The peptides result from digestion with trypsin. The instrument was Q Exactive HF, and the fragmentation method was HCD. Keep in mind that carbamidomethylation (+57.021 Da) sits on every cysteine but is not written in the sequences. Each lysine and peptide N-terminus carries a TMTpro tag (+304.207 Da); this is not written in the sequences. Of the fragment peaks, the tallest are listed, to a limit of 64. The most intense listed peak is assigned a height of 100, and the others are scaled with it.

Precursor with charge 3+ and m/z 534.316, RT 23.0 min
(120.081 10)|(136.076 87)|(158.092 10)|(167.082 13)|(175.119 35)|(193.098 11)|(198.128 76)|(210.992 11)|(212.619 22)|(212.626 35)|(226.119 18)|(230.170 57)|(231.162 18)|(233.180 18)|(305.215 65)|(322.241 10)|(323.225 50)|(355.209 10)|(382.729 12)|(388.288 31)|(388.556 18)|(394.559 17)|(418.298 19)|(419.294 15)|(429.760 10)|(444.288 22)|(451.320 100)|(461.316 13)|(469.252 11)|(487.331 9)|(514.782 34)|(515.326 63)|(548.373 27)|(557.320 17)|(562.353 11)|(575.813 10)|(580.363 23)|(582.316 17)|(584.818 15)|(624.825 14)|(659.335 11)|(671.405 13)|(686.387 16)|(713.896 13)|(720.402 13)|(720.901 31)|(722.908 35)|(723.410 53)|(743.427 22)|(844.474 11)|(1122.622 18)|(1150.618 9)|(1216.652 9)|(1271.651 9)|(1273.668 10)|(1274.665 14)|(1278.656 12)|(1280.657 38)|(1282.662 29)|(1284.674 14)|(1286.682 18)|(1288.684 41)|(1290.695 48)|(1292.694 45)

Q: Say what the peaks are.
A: 451.320: y1, 580.363: y2, 743.427: y3, 844.474: y4, 461.316: b1, 231.162: b1^2, 429.760: b5^2, 1150.618: b7, 575.813: b7^2, 562.353: y2-H2O, 1122.622: y7-H2O, 515.326: b2-NH3, 136.076: Imm-Y, 305.215: tag ion

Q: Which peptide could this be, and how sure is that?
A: RAPQTYEK
Assignment confidence: almost certain
Next best: none close

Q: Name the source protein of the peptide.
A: AT-rich interactive domain-containing protein 1B (Arid1b, E9Q4N7), residues 2047 to 2054.

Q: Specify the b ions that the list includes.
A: b1, b5 and b7.